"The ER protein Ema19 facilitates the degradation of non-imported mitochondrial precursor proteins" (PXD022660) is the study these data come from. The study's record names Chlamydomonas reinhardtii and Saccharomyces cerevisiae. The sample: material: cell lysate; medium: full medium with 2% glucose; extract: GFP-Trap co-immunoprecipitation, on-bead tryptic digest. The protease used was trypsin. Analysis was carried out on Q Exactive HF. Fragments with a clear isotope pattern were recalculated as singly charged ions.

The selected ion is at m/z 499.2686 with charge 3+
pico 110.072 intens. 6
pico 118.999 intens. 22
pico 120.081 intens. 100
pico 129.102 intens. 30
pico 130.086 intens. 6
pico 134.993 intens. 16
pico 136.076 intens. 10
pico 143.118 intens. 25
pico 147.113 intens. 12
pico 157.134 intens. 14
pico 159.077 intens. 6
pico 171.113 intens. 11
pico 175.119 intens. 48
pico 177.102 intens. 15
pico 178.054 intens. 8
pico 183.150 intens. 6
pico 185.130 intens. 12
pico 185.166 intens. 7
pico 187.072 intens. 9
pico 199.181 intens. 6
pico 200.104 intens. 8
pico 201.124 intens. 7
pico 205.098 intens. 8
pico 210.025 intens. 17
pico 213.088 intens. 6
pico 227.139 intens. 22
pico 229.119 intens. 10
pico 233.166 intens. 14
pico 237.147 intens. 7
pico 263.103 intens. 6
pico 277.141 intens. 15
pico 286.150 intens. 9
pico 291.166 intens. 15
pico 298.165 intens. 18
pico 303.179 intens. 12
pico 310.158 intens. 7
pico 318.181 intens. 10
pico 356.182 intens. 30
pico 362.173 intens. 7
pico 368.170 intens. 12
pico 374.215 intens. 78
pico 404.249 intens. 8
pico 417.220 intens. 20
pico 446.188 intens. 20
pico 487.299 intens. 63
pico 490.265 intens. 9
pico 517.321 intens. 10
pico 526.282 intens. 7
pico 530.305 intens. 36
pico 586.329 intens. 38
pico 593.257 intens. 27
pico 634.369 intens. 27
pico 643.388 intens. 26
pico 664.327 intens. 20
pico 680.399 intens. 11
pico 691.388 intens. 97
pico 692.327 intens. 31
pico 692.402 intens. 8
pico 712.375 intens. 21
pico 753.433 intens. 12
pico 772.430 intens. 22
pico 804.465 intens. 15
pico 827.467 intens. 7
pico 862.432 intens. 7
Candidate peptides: {"SDKDFVIGFIAQR": "99%"}
Modified residues: none
Chemical formula: C68H106N18O20
Theoretical neutral mass: 1494.7831 Da
Precursor error: +0.6 ppm
Backbone bonds with an ion: 9 of 12
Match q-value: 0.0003
From protein: Orotidine 5'-phosphate decarboxylase (URA3, P03962)
Taxon: Saccharomyces cerevisiae
Neutral mass: 1494.784 Da
Assignments:
- 120.08: immonium F
- 143.12: internal IG-CO
- 157.13: internal IA-CO
- 171.11: internal IG
- 175.12: y1
- 177.10: internal GF-CO
- 185.13: internal IA
- 200.10: internal AQ
- 205.10: internal GF
- 263.10: internal DF
- 286.15: y2-NH3
- 303.18: y2
- 318.18: internal IGF
- 362.17: internal DFV
- 374.22: y3
- 446.19: b4
- 487.30: y4
- 490.27: internal KDFV
- 593.26: b5
- 634.37: y5
- 664.33: a6
- 691.39: y6
- 692.33: b6
- 862.43: b8